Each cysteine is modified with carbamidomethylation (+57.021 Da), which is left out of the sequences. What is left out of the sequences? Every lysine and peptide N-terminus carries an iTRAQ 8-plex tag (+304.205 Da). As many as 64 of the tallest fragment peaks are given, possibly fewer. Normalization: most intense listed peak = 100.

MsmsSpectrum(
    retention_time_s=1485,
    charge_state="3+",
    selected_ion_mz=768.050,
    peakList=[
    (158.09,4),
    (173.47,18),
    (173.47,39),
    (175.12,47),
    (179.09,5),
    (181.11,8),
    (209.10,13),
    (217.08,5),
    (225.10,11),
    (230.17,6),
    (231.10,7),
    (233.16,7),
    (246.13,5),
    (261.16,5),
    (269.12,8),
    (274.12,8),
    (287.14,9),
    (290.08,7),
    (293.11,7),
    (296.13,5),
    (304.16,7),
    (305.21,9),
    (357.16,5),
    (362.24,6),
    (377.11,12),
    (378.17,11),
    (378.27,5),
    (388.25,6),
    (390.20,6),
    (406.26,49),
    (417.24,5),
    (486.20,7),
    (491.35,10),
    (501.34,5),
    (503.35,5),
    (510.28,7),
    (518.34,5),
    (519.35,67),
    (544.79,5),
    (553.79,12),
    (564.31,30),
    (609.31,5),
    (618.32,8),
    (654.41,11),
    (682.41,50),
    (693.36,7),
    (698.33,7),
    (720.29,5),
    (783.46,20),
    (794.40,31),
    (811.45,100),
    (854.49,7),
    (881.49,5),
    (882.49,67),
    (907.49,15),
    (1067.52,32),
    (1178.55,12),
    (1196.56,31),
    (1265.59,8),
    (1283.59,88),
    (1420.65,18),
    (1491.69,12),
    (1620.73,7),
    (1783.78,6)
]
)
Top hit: TIYEAHSECLTEFIER [high]
Mods: only the fixed ones
Molecular formula: C94[13C]7H156N25[15N]O33S
Calculated monoisotopic mass: 2301.1254 Da
Intensity explained: 89%
Cleavages seen: 15 of 15
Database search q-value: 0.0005
Protein match: Protein transport protein SEC31 (SEC31, P38968)
Taxon: Saccharomyces cerevisiae
Precursor neutral mass: 2301.128 Da
Peaks accounted for: b(4) 811.45, y(10) 1283.59, b(5) 882.49, b(2) 519.35, b(3) 682.41, b(1) 406.26, y(1) 175.12, y(8) 1067.52, y(6) 794.40, y(9) 1196.56, y(4) 564.31, a(4) 783.46, y(11) 1420.65, y(7) 907.49, int. AH 209.10, y(12) 1491.69, int. SEC 377.11, b(7)^2+ 553.79, y(9)-H2O 1178.55, a(3) 654.41, int. TEF 378.17, int. HS 225.10, a(2) 491.35, whole tag 305.21, y(2)-NH3 287.14, int. AH-CO 181.11, y(10)-H2O 1265.59, b(8)^2+ 618.32, int. CL 274.12, int. FI-CO 233.16, int. YE 293.11, b(9)^2+ 698.33, int. TE 231.10, b(6)^2+ 510.28, y(2) 304.16, y(5) 693.36, int. EC 290.08, y(13) 1620.73, a(5) 854.49, int. EFI 390.20, y(14) 1783.78, b(7)-H2O^2+ 544.79, int. SE 217.08, int. AHS 296.13, y(3) 417.24, int. FI 261.16, a(1) 378.27, int. CL-CO 246.13, b(2)-H2O 501.34, b(8)-H2O^2+ 609.31, y(1)-NH3 158.09

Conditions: Organism(s): Saccharomyces cerevisiae. The peptides result from digestion with trypsin. The method of fragmentation was HCD.